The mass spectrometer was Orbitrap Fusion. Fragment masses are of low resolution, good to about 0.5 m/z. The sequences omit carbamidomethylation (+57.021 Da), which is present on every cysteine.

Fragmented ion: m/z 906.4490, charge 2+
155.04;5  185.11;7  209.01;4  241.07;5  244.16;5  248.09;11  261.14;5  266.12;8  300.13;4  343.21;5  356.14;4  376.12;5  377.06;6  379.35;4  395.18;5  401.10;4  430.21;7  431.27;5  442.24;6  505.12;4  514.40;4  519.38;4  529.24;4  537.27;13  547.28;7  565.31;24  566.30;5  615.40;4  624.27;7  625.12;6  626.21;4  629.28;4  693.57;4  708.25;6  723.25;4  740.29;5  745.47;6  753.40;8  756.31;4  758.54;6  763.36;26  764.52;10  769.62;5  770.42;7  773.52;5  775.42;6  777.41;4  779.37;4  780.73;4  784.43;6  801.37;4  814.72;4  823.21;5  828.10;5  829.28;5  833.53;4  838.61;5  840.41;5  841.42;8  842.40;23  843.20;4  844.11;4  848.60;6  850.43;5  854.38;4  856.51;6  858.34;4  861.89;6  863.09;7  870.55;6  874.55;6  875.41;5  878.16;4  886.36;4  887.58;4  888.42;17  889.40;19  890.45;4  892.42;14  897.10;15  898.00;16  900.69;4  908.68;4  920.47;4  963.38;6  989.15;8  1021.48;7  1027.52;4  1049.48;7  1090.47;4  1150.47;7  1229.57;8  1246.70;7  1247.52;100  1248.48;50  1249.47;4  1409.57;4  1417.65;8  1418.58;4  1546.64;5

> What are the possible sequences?
K[+8.0142]EEGLPEEEPSHVTGR[+10.0083] [99%]

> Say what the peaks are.
185.11 y1; 248.09 b2-H2O; 266.12 b2; 343.21 y3; 377.06 b3-H2O; 395.18 b3; 442.24 y4; 537.27 a5; 547.28 b5-H2O; 565.31 b5; 566.30 b5 iso1; 624.27 y11++; 763.36 y7; 764.52 y7 iso1; 892.42 y8; 920.47 b8; 1049.48 b9; 1150.47 y10; 1229.57 y11-H2O; 1247.52 y11; 1248.48 y11 iso1; 1417.65 y13; 1418.58 y13 iso1; 1546.64 y14

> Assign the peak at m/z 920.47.
That's b8 at m/z 920.47, in other words the first 8 residues (KEEGLPEE), charge 1+.

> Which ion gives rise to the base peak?
The m/z 1247.52 peak is y11, meaning the last 11 residues (PEEEPSHVTGR), charge 1+.